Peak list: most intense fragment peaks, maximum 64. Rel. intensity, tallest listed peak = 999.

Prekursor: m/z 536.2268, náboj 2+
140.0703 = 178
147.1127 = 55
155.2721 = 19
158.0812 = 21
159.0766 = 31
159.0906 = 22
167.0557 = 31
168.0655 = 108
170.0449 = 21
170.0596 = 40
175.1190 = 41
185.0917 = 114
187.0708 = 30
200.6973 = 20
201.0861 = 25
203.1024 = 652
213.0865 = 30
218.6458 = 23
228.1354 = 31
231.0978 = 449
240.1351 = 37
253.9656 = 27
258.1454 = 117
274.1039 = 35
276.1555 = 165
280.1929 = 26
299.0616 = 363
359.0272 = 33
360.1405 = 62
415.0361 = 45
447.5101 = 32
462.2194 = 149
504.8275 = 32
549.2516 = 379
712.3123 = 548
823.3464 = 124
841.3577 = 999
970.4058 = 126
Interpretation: TEEYSGEEK
Probability correct: 0.99
PTMs: none
Chemical formula: C44H66N10O21
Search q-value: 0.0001
From protein: Protein arginine N-methyltransferase 5 (PRMT5, O14744)
Residues: 176-184
Species: Homo sapiens
Neutral mass: 1070.439 Da
Specificity: one end was not made by the enzyme
Labelled peaks:
140.0703 = 178 ?
147.1127 = 55 y1
155.2721 = 19 ?
158.0812 = 21 ?
159.0766 = 31 internal GE-CO
159.0906 = 22 ?
167.0557 = 31 ?
168.0655 = 108 ?
170.0449 = 21 ?
170.0596 = 40 ?
175.1190 = 41 ?
185.0917 = 114 ?
187.0708 = 30 internal GE
200.6973 = 20 ?
201.0861 = 25 ?
203.1024 = 652 a2
213.0865 = 30 b2-H2O
218.6458 = 23 ?
228.1354 = 31 ?
231.0978 = 449 b2
240.1351 = 37 ?
253.9656 = 27 ?
258.1454 = 117 y2-H2O
274.1039 = 35 internal SGE
276.1555 = 165 y2
280.1929 = 26 ?
299.0616 = 363 ?
359.0272 = 33 ?
360.1405 = 62 b3
415.0361 = 45 ?
447.5101 = 32 ?
462.2194 = 149 y4
504.8275 = 32 ?
549.2516 = 379 y5
712.3123 = 548 y6
823.3464 = 124 y7-H2O
841.3577 = 999 y7
970.4058 = 126 y8

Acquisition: The analysed material came from Homo sapiens. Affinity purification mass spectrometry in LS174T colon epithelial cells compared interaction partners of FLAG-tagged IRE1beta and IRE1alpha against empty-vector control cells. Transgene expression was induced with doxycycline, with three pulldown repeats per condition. Doxycycline-induced IRE1-FLAG pulldown with anti-FLAG on streptavidin beads, on-bead trypsin digestion, Q Exactive Orbitrap LC-MS, label-free quantification. The sample: strain: LS174T; material: colon epithelial cell line. Enzyme used for proteolysis: trypsin. Instrument of acquisition: Q Exactive. Charge deconvolution was applied to those fragments whose charge was readable.